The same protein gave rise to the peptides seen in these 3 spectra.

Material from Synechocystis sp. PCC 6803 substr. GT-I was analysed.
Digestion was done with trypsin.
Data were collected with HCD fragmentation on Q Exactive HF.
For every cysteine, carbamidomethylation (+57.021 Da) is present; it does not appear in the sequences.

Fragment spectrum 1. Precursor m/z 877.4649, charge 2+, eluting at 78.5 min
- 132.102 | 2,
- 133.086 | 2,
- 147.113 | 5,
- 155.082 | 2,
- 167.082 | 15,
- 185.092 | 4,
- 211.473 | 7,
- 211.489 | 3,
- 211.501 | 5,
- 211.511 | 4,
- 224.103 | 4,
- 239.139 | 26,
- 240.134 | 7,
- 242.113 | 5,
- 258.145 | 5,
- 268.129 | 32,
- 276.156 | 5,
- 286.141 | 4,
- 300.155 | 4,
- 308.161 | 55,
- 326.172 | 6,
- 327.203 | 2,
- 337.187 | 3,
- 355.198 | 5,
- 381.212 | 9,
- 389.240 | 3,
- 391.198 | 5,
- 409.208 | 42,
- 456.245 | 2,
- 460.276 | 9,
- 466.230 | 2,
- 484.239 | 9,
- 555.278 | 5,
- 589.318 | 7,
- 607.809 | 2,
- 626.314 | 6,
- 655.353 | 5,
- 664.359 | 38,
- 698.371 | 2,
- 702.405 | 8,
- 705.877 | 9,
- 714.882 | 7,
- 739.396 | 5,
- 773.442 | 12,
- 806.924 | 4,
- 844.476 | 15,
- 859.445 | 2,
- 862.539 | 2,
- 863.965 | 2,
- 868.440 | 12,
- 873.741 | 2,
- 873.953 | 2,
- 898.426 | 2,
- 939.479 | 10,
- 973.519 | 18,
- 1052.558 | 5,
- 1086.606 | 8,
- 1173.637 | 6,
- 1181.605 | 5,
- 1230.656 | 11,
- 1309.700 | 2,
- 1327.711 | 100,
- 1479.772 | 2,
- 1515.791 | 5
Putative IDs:
1) [Formyl]-IPSTPGSLEAALEALEK	0.90
Assignments:
147.113 y1
276.156 y2
389.240 y3
460.276 y4
589.318 y5
702.405 y6
773.442 y7
844.476 y8
973.519 y9
1086.606 y10
1173.637 y11
1230.656 y12
1327.711 y13
664.359 y13^2
714.882 y14^2
1515.791 y15
806.924 y16^2
239.139 b2
326.172 b3
258.145 y2-H2O
1309.700 y13-H2O
655.353 y13-H2O^2
705.877 y14-H2O^2
308.161 b3-H2O
409.208 b4-H2O
155.082 int. PG
167.082 int. PS-H2O
185.092 int. PS
224.103 int. PGS-H2O
242.113 int. PGS
268.129 int. PST-H2O
286.141 int. PST
355.198 int. PGSL
484.239 int. PGSLE
555.278 int. PGSLEA

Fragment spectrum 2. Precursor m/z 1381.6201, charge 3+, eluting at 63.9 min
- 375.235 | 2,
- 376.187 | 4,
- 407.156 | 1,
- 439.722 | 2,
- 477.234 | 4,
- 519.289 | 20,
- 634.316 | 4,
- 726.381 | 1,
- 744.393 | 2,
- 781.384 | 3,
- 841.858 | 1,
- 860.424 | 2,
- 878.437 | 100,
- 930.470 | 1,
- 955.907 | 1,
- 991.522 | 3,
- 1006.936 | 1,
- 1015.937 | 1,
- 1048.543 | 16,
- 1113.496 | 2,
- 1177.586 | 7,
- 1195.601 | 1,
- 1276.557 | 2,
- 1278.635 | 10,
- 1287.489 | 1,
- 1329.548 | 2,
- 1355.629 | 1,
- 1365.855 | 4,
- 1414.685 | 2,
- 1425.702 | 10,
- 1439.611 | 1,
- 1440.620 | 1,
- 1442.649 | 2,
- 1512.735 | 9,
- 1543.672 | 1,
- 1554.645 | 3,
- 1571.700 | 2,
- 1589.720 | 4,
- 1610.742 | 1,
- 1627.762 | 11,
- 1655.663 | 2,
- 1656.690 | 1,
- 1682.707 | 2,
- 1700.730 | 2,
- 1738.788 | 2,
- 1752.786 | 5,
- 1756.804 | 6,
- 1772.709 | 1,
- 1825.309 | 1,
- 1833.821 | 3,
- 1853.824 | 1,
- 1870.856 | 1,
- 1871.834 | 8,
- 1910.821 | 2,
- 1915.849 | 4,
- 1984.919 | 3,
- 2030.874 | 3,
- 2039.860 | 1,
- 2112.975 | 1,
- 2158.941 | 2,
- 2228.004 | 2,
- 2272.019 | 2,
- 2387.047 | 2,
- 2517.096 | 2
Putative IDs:
1) FIDTPGIWQHCSFYYDQLDEN[Deamidated]SFTEGIPFDGSSIR	0.99
Assignments:
375.235 y3
519.289 y5
634.316 y6
781.384 y7
878.437 y8
439.722 y8^2
991.522 y9
1048.543 y10
1177.586 y11
1278.635 y12
1425.702 y13
1512.735 y14
1627.762 y15
1756.804 y16
1871.834 y17
1984.919 y18
2112.975 y19
2228.004 y20
1833.821 y31^2
376.187 b3
477.234 b4
744.393 b7
930.470 b8
1195.601 b10
1355.629 b11
1442.649 b12
1589.720 b13
1752.786 b14
1915.849 b15
2030.874 b16
1015.937 b16^2
2158.941 b17
2272.019 b18
2387.047 b19
860.424 y8-H2O
1610.742 y15-NH3
1738.788 y16-H2O
1853.824 y17-H2O
1825.309 y31-NH3^2
726.381 b7-H2O
1571.700 b13-H2O
1006.936 b16-H2O^2
407.156 int. YDQ

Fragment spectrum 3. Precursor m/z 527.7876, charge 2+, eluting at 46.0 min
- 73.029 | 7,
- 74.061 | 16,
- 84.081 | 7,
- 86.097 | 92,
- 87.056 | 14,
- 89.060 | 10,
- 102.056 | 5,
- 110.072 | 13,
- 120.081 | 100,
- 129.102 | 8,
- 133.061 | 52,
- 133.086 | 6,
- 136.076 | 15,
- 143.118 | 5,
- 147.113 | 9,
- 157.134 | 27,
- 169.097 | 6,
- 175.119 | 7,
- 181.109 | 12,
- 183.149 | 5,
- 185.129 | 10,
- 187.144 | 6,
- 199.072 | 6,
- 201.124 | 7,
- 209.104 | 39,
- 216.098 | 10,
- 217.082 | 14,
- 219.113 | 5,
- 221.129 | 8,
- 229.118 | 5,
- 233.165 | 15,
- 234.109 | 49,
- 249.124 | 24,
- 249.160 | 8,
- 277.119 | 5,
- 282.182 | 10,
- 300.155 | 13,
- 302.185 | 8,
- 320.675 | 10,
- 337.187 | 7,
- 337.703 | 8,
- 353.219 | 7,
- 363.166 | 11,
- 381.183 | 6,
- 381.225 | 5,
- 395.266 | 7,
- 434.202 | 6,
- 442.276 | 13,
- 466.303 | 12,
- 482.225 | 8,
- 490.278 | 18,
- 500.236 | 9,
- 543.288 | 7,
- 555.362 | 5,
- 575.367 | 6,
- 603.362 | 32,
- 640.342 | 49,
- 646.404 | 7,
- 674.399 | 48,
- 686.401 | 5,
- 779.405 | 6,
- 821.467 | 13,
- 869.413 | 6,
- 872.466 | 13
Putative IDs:
1) HAPALLAFTN	0.99
Assignments:
133.061 y1
234.109 y2
209.104 b2
490.278 b5
603.362 b6
302.185 b6^2
674.399 b7
337.703 b7^2
821.467 b8
216.098 y2-H2O
217.082 y2-NH3
363.166 y3-H2O
434.202 y4-H2O
181.109 a2
575.367 a6
646.404 a7
157.134 int. AL-CO
169.097 int. AP
185.129 int. AL
219.113 int. AF
221.129 int. FT-CO
249.124 int. FT
282.182 int. PAL
353.219 int. APAL
395.266 int. PALL
466.303 int. PALLA
74.061 imm. T
86.097 imm. L/I
87.056 imm. N
110.072 imm. H
120.081 imm. F

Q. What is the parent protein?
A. Glutamine synthetase (glnA, P77961).

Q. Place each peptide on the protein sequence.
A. FIDTPGIWQHCSFYYDQLDENSFTEGIPFDGSSIR (24-58), HAPALLAFTN (307-316), IPSTPGSLEAALEALEK (411-427).

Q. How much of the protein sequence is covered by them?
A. 13% coverage, from 62 of 473 residues.